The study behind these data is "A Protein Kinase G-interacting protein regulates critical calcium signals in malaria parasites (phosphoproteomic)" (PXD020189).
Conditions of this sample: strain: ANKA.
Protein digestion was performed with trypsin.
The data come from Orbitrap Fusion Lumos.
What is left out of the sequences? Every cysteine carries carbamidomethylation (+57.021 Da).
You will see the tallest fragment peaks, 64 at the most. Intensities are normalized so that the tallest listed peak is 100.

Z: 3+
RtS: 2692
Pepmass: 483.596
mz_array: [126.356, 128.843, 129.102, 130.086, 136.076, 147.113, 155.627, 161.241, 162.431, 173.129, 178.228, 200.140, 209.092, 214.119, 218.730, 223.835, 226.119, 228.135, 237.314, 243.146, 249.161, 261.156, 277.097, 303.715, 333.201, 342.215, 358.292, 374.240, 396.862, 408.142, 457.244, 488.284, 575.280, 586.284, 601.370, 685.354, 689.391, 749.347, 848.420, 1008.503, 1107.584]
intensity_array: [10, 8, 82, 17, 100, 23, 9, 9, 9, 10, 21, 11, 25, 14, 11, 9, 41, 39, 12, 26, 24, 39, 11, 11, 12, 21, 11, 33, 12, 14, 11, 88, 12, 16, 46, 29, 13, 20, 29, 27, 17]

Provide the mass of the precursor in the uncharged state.
First m/z − 1.00728, then × 3: 1447.766 Da.

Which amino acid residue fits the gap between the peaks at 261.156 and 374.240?
Observed 113.084, residue mass 113.084, matched to leucine or isoleucine (L/I).

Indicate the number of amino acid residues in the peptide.
It has 12 residues.

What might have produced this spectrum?
VNKVDEYINLNK, 99%

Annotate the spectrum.
136.08 immonium Y, 488.28 y4, 129.10 y1-H2O, 601.37 y5, 228.14 internal IN, 261.16 y2, 374.24 y3, 685.35 b6, 848.42 b7, 1008.50 y8, 243.15 y2-H2O, 147.11 y1, 342.22 b3, 130.09 y1-NH3, 408.14 internal DEY, 214.12 b2, 457.24 internal NKVD, 200.14 internal IN-CO